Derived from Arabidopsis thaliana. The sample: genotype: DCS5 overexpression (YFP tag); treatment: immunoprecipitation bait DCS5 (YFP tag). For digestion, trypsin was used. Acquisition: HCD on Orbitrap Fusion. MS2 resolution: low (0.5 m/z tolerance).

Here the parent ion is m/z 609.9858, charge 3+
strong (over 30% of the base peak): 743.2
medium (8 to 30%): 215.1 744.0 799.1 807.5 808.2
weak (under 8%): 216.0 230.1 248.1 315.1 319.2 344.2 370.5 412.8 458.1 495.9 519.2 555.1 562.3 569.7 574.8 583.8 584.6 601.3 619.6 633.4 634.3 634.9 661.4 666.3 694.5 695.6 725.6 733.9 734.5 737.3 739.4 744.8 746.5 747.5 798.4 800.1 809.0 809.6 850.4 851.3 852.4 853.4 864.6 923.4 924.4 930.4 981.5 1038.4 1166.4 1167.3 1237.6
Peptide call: TLEPGERDALLANEATK (99%)
Monoisotopic mass: 1826.9374 Da
Backbone bonds with an ion: 8 of 16
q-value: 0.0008
Organism: Arabidopsis thaliana
Fragment matches: y2 = 248.1 | y3 = 319.2 | y5 = 562.3 | y6 = 633.4 | y7 = 746.5 | y13++ = 694.5 | y14++ = 743.2 | y15++ = 807.5 | b2 = 215.1 | b3 = 344.2 | y14-H2O++ = 733.9 | y15-NH3++ = 799.1 | y7 isotope = 747.5